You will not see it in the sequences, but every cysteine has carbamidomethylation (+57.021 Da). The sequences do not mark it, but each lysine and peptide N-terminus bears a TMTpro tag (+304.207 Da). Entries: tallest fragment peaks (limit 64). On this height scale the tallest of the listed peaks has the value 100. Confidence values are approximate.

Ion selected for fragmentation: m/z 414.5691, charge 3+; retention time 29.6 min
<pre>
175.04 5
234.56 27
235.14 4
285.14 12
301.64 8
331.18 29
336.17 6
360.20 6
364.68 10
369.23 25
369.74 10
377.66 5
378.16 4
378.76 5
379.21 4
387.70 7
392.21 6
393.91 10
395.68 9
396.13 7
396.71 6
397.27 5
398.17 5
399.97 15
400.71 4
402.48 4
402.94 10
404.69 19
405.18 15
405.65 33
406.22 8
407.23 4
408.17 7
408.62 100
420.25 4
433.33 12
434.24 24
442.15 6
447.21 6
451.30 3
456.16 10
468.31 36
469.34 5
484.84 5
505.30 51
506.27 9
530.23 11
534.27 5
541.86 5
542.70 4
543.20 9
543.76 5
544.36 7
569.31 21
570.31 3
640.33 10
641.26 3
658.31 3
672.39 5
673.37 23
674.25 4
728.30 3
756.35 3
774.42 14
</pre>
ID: EAPATHGVR
Confidence: very high
PTMs: only the fixed ones | Formula: C47[13C]7H89N15[15N]2O16 | Monoisotopic mass: 1240.6849 Da | Intensity explained: 61% | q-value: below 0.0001 | Protein's organism: Streptomyces formicae | Stretches of unproven order: none
Fragment ions:
408.62	parent-H2O^3
505.30	b2
468.31	y4
331.18	y3
234.56	y4^2
369.23	y7^2
434.24	b1
673.37	b4
569.31	y5
404.69	y8^2
774.42	b5
285.14	y5^2
456.16	b6^2
640.33	y6
395.68	y8-H2O^2
506.27	b2 M+1
387.70	b5^2
175.04	y1
469.34	y4 M+1
534.27	b8^2
484.84	b7^2
674.25	b4 M+1
570.31	y5 M+1
641.26	y6 M+1

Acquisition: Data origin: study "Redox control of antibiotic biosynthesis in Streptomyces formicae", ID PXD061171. Organism of origin: Streptomyces formicae. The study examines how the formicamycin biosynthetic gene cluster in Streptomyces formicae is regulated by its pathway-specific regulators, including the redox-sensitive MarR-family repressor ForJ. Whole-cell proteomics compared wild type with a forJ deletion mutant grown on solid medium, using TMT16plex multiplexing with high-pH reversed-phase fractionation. Recorded for this sample: material: whole-cell biomass; medium: SFM agar; time: 5 days growth. Digestion: trypsin. Fragmentation was carried out by CID, with Orbitrap Eclipse as the instrument. Fragment masses are of low resolution, good to about 0.5 m/z.